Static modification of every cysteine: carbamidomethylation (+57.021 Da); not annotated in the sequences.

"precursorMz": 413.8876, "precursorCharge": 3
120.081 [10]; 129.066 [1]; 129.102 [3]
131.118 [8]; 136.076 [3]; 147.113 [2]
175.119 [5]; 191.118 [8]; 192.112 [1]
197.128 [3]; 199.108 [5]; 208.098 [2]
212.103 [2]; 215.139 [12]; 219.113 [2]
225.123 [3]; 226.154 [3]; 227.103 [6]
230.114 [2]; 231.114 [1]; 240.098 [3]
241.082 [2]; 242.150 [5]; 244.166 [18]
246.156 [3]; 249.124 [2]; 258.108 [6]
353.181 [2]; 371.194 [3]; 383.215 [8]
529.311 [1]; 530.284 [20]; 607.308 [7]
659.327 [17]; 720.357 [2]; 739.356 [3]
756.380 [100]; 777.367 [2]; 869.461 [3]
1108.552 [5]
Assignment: LQEIPEFHAR
Estimated confidence: 99%
Other contenders: n/a
Modified residues: none
Chemical formula: C56H86N16O16
Calculated monoisotopic mass: 1238.6408 Da
Matched intensity: 72%
Measured neutral mass: 1238.641 Da
Residues whose order the peaks leave open: L1-Q2
Marked peaks:
Imm-F	120.08
y1	175.12
y3 2+	192.11
int(PE-CO)	199.11
b2-NH3	225.12
int(PE)	227.10
int(QE-CO)	230.11
int(QE-H2O)	240.10
b2	242.15
y2	246.16
int(QE)	258.11
b3-H2O	353.18
b3	371.19
y3	383.22
y4	530.28
y5	659.33
y6-NH3	739.36
y6	756.38
y7	869.46
y9-H2O	1108.55

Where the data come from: Organisms in this study: Spodoptera frugiperda and Trichoplusia ni. Conditions of this sample: strain: High Five; material: cells; extract: tryptic peptides, high pH reversed-phase prefractionated; method: MaxQuant Andromeda peak list, HCD FTMS. Proteins were subjected to digestion with trypsin. Charge deconvolution was applied to those fragments whose charge was readable.